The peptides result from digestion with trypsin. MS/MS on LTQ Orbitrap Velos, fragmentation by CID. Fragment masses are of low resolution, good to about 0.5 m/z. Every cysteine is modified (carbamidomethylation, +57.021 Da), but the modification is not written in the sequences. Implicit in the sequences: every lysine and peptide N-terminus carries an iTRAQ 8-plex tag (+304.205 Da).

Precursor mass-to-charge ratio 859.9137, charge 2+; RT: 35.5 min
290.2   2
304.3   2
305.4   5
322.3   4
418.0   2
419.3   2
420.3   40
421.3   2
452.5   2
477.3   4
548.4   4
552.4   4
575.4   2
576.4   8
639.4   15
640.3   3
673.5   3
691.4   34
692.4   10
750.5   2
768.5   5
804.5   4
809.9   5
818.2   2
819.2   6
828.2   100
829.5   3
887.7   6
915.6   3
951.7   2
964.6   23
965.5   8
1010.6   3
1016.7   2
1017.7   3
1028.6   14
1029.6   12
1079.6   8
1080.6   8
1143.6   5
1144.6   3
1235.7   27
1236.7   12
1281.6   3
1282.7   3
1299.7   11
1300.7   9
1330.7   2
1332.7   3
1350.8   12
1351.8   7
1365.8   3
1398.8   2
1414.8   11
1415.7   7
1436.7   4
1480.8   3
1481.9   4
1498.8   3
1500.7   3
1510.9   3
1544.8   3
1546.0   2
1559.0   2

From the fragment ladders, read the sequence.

The neutral mass of the precursor (m/z 859.9137, 2+) is 1717.813 Da.

We read the y series from the C-terminus, starting from water plus a proton (19.018):
y2 290.2: +271.2 = a gap (could be D + R, in either order)
y4 552.4: +262.2 = a gap (could be D + F, or D + M(+15.99), or M + M, or V + Y, in either order)
y5 639.4: +87.0 = S
y6 768.5: +129.1 = E
y7 915.6: +147.1 = perhaps F, or M(+15.99)
y8 1028.6: +113.0 = L/I
y9 1143.6: +115.0 = D
y? 1299.7: +156.1 = a gap (could be R, or G + V, in either order)
Gap between the last y ion and the whole peptide (MH+): 419.1 = D with the terminal +304.21

b ions in order from the N-terminus, measured from a proton (1.007):
b1 420.3: +419.3 = D with the terminal +304.21
b2 477.3: +57.0 = G
b3 576.4: +99.1 = V
b4 691.4: +115.0 = D
b5 804.5: +113.1 = L/I
b6 951.7: +147.2 = perhaps F, or M(+15.99)
b7 1080.6: +128.9 = E
b9 1330.7: +250.1 = a gap (could be H + L/I, or S + Y, in either order)
b11 1544.8: +214.1 = a gap (could be D + V, or L/I + T, in either order)
Taking water and the last b ion from MH+ leaves 156.0 = R

The complement of y 552.4 lies 163.3 from b 1330.7: Y
The complement of y 290.2 lies 98.9 from b 1330.7: V
The complement of y 290.2 lies 115.2 from b 1544.8: D

Combined: DGVDL[gap 147.2]ESYVDR. These steps give only the mass of each gap. Read L as L or I.

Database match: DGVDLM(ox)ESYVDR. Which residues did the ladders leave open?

147.2 = M(ox) (calculated 147.035)
Peptide mass: 1717.814 Da (calculated).

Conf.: 0.99
Annotation: 290.2 [y2], 552.4 [y4], 639.4 [y5], 768.5 [y6], 915.6 [y7], 1028.6 [y8], 1143.6 [y9], 1299.7 [y11], 420.3 [b1], 477.3 [b2], 576.4 [b3], 691.4 [b4], 804.5 [b5], 951.7 [b6], 1080.6 [b7], 1330.7 [b9], 1544.8 [b11], 750.5 [y6-H2O], 1010.6 [y8-H2O], 1281.6 [y11-H2O], 673.5 [b4-H2O], 548.4 [a3], 421.3 [b1 isotope], 640.3 [y5 isotope], 692.4 [b4 isotope], 1144.6 [y9 isotope], 1300.7 [y11 isotope], 1546.0 [b11 isotope]